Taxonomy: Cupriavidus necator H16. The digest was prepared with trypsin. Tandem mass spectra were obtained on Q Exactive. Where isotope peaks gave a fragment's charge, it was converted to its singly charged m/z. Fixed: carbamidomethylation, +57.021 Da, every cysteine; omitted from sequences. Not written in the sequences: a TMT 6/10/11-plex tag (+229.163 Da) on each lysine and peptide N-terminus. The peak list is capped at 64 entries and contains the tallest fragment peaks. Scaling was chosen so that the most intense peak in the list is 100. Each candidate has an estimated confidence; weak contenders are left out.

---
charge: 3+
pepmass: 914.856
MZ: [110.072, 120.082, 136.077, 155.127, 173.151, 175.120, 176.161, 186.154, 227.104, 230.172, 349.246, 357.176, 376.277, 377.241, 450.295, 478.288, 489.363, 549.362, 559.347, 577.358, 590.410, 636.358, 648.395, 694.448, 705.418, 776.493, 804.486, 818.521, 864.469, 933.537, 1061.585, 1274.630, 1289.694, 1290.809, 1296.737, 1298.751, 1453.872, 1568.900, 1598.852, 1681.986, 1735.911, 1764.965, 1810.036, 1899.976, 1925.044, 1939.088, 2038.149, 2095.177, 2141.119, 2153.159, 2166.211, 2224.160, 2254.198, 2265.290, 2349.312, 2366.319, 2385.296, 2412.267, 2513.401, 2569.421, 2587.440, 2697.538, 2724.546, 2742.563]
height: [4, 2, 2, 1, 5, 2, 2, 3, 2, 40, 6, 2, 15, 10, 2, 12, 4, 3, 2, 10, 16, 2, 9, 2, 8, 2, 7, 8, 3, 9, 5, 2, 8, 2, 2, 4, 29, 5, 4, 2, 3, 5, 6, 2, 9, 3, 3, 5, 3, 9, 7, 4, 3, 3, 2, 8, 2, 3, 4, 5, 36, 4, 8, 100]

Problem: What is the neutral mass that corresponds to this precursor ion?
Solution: 2741.546 Da. Working: subtract the proton mass 1.00728 from the m/z, then multiply by 3.

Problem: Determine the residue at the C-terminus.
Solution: That is lysine (K).

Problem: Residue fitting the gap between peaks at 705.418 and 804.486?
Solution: Gap 99.068: valine (V), residue mass 99.068.

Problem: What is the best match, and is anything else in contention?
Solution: FTVAGVEQIDYKDLDTLK 0.99

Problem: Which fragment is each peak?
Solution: y1 376.277, y2 489.363, y3 590.410, y5 818.521, y7 1290.809, y8 1453.872, y9 1568.900, y10 1681.986, y12 1939.088, y14 2095.177, y15 2166.211, y16 2265.290, y17 2366.319, b1 377.241, b2 478.288, b3 577.358, b4 648.395, b5 705.418, b6 804.486, b7 933.537, b8 1061.585, b10 1289.694, b12 1810.036, b13 1925.044, b14 2038.149, b15 2153.159, b16 2254.198, b3-H2O 559.347, a1 349.246, a2 450.295, a3 549.362, a6 776.493, prec 2742.563, int VEQ 357.176, int DYK 636.358, Imm-F 120.082, Imm-Y 136.077, whole tag 230.172

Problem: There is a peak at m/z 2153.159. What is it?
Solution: The m/z 2153.159 peak is b15, meaning the first 15 residues (FTVAGVEQIDYKDLD), charge 1+.

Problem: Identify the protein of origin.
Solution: Small ribosomal subunit protein bS18 (rpsR, Q0K9E7), residues 29 to 46.

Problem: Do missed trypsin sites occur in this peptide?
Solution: 1, on the C-terminal side of K12.

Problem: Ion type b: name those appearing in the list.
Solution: b1, b2, b3, b4, b5, b6, b7, b8, b10, b12, b13, b14, b15 and b16.